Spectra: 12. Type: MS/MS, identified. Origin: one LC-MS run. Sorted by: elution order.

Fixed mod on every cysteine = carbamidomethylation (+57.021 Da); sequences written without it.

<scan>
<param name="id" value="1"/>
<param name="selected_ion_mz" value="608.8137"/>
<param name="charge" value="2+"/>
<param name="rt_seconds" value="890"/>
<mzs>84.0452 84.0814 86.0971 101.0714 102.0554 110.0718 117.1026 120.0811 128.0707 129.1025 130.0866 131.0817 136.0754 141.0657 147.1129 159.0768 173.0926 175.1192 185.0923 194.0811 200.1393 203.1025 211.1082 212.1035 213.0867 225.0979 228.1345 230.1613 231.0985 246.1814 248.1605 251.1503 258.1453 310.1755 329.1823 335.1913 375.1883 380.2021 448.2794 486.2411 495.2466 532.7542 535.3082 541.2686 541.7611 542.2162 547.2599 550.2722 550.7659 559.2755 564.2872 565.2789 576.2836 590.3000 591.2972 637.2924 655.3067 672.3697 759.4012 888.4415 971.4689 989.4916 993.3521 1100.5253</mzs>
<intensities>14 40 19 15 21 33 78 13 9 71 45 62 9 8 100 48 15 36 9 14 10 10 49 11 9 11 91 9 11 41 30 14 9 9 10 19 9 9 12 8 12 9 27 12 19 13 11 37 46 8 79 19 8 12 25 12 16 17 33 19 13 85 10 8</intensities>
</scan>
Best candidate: VQTESHSLSTK [near certain]
PTMs: none
Mass error: +2.7 ppm
Bonds covered: 10 of 10
Organism: Caenorhabditis elegans
Residues whose order the peaks leave open: none
Fragment assignments:
ion	m/z
Imm-E-H2O	84.0452
Imm-K-NH3	84.0814
Imm-L/I	86.0971
Imm-Q	101.0714
Imm-E	102.0554
Imm-H	110.0718
y1-H2O	129.1025
y1-NH3	130.0866
y1	147.1129
a2	200.1393
int. TE-CO	203.1025
b2-NH3	211.1082
int. TE-H2O	213.0867
int. SH	225.0979
b2	228.1345
int. TE	231.0985
y2	248.1605
b3	329.1823
y3	335.1913
y7²⁺	380.2021
y4	448.2794
y9-H2O²⁺	486.2411
y9²⁺	495.2466
y5	535.3082
y10-H2O²⁺	550.2722
y10-NH3²⁺	550.7659
y10²⁺	559.2755
y6	672.3697
y7	759.4012
y8	888.4415
y9	989.4916
y10-NH3	1100.5253

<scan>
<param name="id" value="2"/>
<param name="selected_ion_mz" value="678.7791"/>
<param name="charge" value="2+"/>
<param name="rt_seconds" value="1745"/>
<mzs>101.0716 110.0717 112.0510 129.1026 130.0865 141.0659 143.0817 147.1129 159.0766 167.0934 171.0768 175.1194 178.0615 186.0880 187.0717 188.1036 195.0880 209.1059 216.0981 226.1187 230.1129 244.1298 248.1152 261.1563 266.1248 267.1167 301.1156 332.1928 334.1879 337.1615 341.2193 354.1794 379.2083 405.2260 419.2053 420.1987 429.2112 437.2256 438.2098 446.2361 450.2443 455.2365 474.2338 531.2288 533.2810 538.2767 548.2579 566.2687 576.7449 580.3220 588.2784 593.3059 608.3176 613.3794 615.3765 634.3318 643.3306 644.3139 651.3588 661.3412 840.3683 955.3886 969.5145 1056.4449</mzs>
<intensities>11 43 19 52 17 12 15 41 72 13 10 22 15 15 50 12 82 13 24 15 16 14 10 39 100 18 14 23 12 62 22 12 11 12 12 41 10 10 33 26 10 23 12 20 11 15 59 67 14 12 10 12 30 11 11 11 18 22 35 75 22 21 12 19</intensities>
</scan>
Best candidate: DANTDCSFNANK [near certain]
PTMs: only the fixed ones
Mass error: +1.8 ppm
Bonds covered: 9 of 11
Organism: Caenorhabditis elegans
Residues whose order the peaks leave open: D1-A2, C6-S7
Fragment assignments:
ion	m/z
y1-H2O	129.1026
y1-NH3	130.0865
y1	147.1129
a2	159.0766
b2	187.0717
y2-NH3	244.1298
y2	261.1563
b3	301.1156
y3	332.1928
y4-NH3	429.2112
y4	446.2361
y10-H2O²⁺	576.7449
y5	593.3059
y7	840.3683
y8	955.3886
y9	1056.4449

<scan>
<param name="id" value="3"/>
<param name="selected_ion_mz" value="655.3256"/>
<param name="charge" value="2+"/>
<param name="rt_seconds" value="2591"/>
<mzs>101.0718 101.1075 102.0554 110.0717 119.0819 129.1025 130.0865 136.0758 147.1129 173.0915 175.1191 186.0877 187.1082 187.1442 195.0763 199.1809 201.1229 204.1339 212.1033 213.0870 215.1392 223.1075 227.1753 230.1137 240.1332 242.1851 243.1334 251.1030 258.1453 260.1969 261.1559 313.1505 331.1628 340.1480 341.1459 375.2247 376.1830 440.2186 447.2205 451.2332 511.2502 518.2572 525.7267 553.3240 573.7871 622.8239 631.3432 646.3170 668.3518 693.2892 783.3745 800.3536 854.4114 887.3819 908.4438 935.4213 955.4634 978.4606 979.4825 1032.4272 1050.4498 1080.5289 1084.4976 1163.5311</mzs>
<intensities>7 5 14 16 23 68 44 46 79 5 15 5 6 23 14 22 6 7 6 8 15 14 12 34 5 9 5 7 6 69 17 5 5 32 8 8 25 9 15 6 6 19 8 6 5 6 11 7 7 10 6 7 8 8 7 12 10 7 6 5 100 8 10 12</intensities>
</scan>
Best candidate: YSGNRDLEDLK [near certain]
PTMs: none
Mass error: +4.3 ppm
Bonds covered: 6 of 10
Organism: Caenorhabditis elegans
Residues whose order the peaks leave open: G3-D6, L7-E8
Fragment assignments:
ion	m/z
Imm-K	101.1075
Imm-E	102.0554
y1-H2O	129.1025
y1-NH3	130.0865
Imm-Y	136.0758
y1	147.1129
int. LE-CO	215.1392
a2	223.1075
y2-H2O	242.1851
int. LE	243.1334
b2	251.1030
y2	260.1969
y3	375.2247
b9²⁺	525.7267
y10²⁺	573.7871
precursor-H2O²⁺	646.3170
b6	693.2892
b8	935.4213
b9	1050.4498
b10	1163.5311
Probably co-isolated: ILETADDIHQR/2 at m/z 655.84, with y1 175.1191, b2 227.1753, y4 553.3240, y5 668.3518, y6 783.3745, y7 854.4114, y8 955.4634, y9 1084.4976

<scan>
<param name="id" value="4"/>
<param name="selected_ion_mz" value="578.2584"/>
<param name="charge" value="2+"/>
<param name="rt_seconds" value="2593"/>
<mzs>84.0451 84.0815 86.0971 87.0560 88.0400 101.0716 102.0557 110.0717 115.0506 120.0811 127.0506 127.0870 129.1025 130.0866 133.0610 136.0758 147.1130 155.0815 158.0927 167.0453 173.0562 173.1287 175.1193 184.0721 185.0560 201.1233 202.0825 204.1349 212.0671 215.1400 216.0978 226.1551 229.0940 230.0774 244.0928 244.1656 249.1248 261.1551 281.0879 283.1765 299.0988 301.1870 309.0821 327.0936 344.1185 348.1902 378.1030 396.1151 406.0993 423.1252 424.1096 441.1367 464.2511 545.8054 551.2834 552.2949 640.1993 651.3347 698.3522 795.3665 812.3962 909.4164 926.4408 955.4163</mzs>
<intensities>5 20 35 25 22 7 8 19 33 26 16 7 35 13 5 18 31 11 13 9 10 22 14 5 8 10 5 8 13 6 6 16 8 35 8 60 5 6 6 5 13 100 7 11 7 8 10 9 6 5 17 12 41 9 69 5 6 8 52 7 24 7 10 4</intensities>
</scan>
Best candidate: GGDNNFSYGPK [near certain]
PTMs: none
Mass error: +2.6 ppm
Bonds covered: 9 of 10
Organism: Caenorhabditis elegans
Residues whose order the peaks leave open: none
Fragment assignments:
ion	m/z
Imm-K-NH3	84.0815
a2	87.0560
Imm-D	88.0400
b2	115.0506
Imm-F	120.0811
int. GP-CO	127.0870
y1-H2O	129.1025
y1-NH3	130.0866
Imm-Y	136.0758
y1	147.1130
int. GP	155.0815
int. GD	173.0562
a3	202.0825
b3-H2O	212.0671
y2-H2O	226.1551
int. NN	229.0940
b3	230.0774
y2	244.1656
y3-H2O	283.1765
y3	301.1870
b4-NH3	327.0936
b4	344.1185
b5-NH3	441.1367
y4	464.2511
y5	551.2834
y6	698.3522
y7-NH3	795.3665
y7	812.3962
y8-NH3	909.4164
y8	926.4408

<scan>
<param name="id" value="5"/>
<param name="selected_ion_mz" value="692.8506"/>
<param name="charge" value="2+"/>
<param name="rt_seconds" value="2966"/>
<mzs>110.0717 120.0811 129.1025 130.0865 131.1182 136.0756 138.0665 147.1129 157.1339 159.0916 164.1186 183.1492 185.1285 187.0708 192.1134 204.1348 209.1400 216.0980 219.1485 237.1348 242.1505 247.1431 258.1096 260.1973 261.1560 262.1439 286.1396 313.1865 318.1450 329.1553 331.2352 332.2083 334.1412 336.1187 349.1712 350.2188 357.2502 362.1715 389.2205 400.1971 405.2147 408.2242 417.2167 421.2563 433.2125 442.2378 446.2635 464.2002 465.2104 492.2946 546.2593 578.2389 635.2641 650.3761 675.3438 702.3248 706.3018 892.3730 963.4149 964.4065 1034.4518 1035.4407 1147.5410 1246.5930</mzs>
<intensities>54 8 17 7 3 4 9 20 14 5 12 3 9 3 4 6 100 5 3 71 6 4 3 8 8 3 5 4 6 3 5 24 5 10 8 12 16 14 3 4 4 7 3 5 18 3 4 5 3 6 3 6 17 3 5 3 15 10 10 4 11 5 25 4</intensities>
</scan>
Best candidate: AIEQIQHTMEGK [very likely]
PTMs: none
Mass error: +3.6 ppm
Bonds covered: 4 of 11
Organism: Caenorhabditis elegans
Residues whose order the peaks leave open: A1-I2, E3-Q6, H7-E10
Fragment assignments:
ion	m/z
Imm-H	110.0717
y1-H2O	129.1025
y1-NH3	130.0865
y1	147.1129
a2	157.1339
b2	185.1285
y2	204.1348
y6	702.3248

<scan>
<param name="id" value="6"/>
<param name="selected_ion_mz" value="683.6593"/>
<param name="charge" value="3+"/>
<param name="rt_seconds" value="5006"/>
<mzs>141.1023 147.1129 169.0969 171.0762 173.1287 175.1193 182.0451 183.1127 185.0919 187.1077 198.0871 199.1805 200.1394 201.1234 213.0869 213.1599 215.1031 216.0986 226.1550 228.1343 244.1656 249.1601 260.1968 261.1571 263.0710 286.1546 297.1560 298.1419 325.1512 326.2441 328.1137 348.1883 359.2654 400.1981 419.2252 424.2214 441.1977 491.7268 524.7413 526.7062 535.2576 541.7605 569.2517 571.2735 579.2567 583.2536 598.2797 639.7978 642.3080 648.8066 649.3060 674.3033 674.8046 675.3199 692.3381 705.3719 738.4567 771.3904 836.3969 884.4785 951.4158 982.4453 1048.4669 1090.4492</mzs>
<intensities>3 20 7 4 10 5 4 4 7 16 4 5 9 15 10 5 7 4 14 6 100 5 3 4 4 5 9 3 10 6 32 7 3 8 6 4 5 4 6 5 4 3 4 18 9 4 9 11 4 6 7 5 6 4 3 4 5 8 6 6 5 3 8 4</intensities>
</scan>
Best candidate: VDM[+15.9949]EDAHTHLLSLPDDPK [very likely]
PTMs: oxidation on M3
Mass error: +2.0 ppm
Bonds covered: 7 of 17
Organism: Caenorhabditis elegans
Residues whose order the peaks leave open: V1-D2, M3-H9, S12-L13, P14-D16
Fragment assignments:
ion	m/z
y1	147.1129
a2	187.1077
b2	215.1031
y2-H2O	226.1550
y2	244.1656
b3-CH4SO	298.1419
int. PDD	328.1137
int. LPDD	441.1977
b9²⁺	526.7062
y5	571.2735
b10²⁺	583.2536
b11²⁺	639.7978
b12-H2O²⁺	674.3033
b12-H2O²⁺ 13C	674.8046
y7	771.3904
y8	884.4785

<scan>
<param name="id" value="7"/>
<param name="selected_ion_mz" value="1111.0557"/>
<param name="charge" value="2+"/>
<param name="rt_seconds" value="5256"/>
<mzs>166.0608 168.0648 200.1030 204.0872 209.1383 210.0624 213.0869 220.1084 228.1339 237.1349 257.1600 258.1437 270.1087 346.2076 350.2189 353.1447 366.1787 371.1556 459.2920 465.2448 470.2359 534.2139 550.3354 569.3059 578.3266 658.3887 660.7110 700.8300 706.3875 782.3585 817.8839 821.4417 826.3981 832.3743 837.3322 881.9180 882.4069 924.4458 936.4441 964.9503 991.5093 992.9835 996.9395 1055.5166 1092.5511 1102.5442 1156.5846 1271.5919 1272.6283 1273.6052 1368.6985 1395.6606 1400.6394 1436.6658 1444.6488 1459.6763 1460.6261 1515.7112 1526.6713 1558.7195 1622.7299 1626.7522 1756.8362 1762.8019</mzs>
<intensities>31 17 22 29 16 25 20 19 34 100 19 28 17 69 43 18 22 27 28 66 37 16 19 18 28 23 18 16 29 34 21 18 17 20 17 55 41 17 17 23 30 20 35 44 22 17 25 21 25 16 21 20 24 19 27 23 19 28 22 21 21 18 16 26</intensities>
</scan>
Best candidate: VHLDIQAGDHAQDYAQIAQK [near certain]
PTMs: none
Mass error: +2.0 ppm
Bonds covered: 11 of 19
Organism: Caenorhabditis elegans
Residues whose order the peaks leave open: V1-H2, A7-D9, H10-D13, A18-K20
Fragment assignments:
ion	m/z
int. QA	200.1030
a2	209.1383
b2	237.1349
y2-H2O	257.1600
y2-NH3	258.1437
y3	346.2076
b3	350.2189
int. HLD	366.1787
y4	459.2920
b4	465.2448
a5	550.3354
b5	578.3266
y6	658.3887
b13²⁺	700.8300
b6	706.3875
b14²⁺	782.3585
b15²⁺	817.8839
y7	821.4417
b16²⁺	881.9180
y17²⁺	936.4441
b18-H2O²⁺	964.9503
y18²⁺	992.9835
precursor-NH3²⁺	1102.5442
y11	1272.6283
b13	1400.6394
y14	1515.7112
y15-NH3	1626.7522
y16	1756.8362
b16	1762.8019

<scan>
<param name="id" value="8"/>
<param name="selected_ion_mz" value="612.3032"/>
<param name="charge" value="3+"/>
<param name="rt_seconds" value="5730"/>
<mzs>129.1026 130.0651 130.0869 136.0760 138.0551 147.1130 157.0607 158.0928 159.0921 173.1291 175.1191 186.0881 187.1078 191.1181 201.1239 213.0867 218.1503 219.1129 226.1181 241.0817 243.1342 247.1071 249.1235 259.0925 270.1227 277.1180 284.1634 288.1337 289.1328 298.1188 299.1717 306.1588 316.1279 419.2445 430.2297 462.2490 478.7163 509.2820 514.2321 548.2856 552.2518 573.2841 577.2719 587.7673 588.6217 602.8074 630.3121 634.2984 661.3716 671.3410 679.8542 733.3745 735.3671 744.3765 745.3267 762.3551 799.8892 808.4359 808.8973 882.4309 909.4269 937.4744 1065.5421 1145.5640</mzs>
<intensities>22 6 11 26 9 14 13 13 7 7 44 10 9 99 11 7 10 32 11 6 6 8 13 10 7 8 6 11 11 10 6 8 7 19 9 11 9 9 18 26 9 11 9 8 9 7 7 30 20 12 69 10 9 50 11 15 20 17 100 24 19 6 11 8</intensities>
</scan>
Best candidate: AFEEHRQEFIELMR [near certain]
PTMs: none
Mass error: +2.5 ppm
Bonds covered: 12 of 13
Residues whose order the peaks leave open: H5-R6
Fragment assignments:
ion	m/z
y1-NH3	158.0928
y1	175.1191
a2	191.1181
b2	219.1129
int. EE-H2O	241.0817
int. IE	243.1342
int. FE-CO	249.1235
int. EE	259.0925
int. FE	277.1180
y2-NH3	289.1328
y2	306.1588
y3	419.2445
b8²⁺	514.2321
y4	548.2856
int. EEHR	552.2518
b9²⁺	587.7673
y13³⁺	588.6217
y9-NH3²⁺	602.8074
y5	661.3716
y10-NH3²⁺	671.3410
y10²⁺	679.8542
y11-H2O²⁺	735.3671
y11²⁺	744.3765
y12-H2O²⁺	799.8892
y6	808.4359
y12²⁺	808.8973
y13²⁺	882.4309
y7	937.4744
y8	1065.5421
Probably co-isolated: EWFQGDGMVR/2 at m/z 612.78, with b2 316.1279, y4 462.2490, y6 634.2984, y7 762.3551, y8 909.4269

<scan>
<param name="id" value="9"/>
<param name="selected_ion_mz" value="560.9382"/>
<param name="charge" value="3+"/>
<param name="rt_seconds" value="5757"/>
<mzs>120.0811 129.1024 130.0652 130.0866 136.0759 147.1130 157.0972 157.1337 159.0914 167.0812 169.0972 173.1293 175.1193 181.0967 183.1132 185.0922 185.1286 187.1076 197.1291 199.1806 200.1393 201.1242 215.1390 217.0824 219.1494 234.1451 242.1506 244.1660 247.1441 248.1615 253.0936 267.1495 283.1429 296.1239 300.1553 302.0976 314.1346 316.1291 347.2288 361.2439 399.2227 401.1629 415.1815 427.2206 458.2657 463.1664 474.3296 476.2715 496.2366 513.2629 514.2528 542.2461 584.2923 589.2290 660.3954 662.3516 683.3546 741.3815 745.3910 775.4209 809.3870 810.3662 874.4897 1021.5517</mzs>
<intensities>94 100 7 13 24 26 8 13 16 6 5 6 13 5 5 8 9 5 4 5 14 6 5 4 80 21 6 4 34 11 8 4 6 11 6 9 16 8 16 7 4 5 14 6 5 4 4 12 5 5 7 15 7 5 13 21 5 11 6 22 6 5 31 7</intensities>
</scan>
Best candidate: AKPSEIDMM[+15.9949]WELSK [very likely]; else AKPSEIDM[+15.9949]MWELSK [long shot]
These differ only in where the modification sits.
PTMs: oxidation on M9
Mass error: +1.7 ppm
Bonds covered: 9 of 13
Organism: Caenorhabditis elegans
Residues whose order the peaks leave open: A1-K2, P3-E5, I6-D7
Fragment assignments (best match):
ion	m/z
y1-H2O	129.1024
y1-NH3	130.0866
y1	147.1130
Imm-W	159.0914
b2-NH3	183.1132
b2	200.1393
y2	234.1451
int. PSE-H2O	296.1239
int. PSE	314.1346
y3	347.2288
int. PSEI	427.2206
y4-H2O	458.2657
int. M[+15.9949]WE	463.1664
y4	476.2715
b5-NH3	496.2366
b5	513.2629
int. PSEID	542.2461
y5	662.3516
b7	741.3815
y6-CH4SO	745.3910
y6	809.3870

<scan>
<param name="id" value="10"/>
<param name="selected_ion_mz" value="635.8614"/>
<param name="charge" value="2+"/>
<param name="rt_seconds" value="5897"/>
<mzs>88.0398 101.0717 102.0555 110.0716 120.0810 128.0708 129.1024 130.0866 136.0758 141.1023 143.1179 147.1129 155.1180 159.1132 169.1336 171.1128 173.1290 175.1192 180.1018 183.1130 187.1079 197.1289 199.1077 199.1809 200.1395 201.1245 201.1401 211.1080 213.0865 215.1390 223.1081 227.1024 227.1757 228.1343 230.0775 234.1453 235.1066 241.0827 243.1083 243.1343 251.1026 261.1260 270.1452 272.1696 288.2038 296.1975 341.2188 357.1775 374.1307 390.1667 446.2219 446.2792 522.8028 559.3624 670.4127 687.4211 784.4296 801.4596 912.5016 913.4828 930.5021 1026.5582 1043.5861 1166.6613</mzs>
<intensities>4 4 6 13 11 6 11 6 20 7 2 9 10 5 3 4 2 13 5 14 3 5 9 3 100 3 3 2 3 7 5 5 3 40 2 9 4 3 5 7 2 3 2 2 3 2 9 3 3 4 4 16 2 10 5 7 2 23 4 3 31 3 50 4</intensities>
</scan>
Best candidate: NILENQIGTIR [near certain]
PTMs: none
Mass error: +3.3 ppm
Bonds covered: 7 of 10
Organism: Caenorhabditis elegans
Residues whose order the peaks leave open: N1-I2, I7-T9
Fragment assignments:
ion	m/z
Imm-Q	101.0717
Imm-E	102.0555
int. IG-CO	143.1179
int. IG	171.1128
y1	175.1192
int. TI-H2O	197.1289
int. IL-CO	199.1809
a2	200.1395
b2-NH3	211.1080
int. TI	215.1390
int. IL	227.1757
b2	228.1343
int. NQ	243.1083
int. LE	243.1343
y2	288.2038
b3	341.2188
int. LEN	357.1775
y5	559.3624
y6	687.4211
y7-NH3	784.4296
y7	801.4596
y8-NH3	913.4828
y8	930.5021
y9-NH3	1026.5582
y9	1043.5861

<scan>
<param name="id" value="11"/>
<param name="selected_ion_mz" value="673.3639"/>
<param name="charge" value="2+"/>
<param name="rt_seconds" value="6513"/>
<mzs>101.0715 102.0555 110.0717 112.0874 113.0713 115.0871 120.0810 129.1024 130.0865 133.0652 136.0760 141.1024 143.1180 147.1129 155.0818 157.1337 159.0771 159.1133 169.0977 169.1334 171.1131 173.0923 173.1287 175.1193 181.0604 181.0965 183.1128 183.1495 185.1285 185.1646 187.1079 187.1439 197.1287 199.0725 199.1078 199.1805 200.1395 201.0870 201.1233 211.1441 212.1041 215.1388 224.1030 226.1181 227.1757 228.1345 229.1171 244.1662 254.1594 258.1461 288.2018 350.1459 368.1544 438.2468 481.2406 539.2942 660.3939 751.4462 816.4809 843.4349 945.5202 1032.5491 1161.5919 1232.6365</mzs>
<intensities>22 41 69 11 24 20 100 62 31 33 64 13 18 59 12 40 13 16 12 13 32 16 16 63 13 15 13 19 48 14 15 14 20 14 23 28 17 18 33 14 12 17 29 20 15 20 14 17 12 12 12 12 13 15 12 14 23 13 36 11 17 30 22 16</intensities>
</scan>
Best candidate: IAESEGVMQIIR [near certain]
PTMs: none
Mass error: +4.5 ppm
Bonds covered: 8 of 11
Organism: Caenorhabditis elegans
Residues whose order the peaks leave open: G6-V7, M8-I10
Fragment assignments:
ion	m/z
Imm-Q	101.0715
Imm-E	102.0555
Imm-R-NH3	112.0874
a2	157.1337
y1	175.1193
b2	185.1285
y2	288.2018
y5	660.3939
y7	816.4809
y8	945.5202
y9	1032.5491
y10	1161.5919
y11	1232.6365

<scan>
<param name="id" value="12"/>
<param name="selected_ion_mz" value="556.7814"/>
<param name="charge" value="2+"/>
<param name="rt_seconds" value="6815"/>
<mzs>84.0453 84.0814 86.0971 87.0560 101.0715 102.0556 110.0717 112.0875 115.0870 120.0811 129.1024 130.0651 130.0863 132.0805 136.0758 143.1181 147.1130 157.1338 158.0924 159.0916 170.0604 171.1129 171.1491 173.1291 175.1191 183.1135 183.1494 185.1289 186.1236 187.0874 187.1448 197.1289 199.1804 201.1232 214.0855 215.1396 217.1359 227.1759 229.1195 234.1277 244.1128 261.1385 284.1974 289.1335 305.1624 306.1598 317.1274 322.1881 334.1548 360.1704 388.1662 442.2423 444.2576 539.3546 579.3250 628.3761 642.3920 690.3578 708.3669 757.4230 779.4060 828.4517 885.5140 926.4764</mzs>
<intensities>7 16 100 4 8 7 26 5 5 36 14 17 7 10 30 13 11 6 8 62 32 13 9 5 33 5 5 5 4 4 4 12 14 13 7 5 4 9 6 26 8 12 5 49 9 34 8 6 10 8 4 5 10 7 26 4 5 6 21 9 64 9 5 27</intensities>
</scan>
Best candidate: WFAEGTVFR [near certain]
PTMs: none
Mass error: +2.8 ppm
Bonds covered: 6 of 8
Organism: Caenorhabditis elegans
Residues whose order the peaks leave open: G5-V7
Fragment assignments:
ion	m/z
Imm-E-H2O	84.0453
Imm-E	102.0556
Imm-R-NH3	112.0875
Imm-F	120.0811
y1-NH3	158.0924
Imm-W	159.0916
y1	175.1191
y2-NH3	305.1624
a2	306.1598
y2	322.1881
b2	334.1548
y5	579.3250
y6-H2O	690.3578
y6	708.3669
y7	779.4060
y8	926.4764

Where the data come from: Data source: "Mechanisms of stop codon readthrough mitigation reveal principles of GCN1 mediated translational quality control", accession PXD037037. The study's record names Caenorhabditis elegans and Homo sapiens. The digest was prepared with trypsin. Data were collected with HCD fragmentation on Q Exactive HF.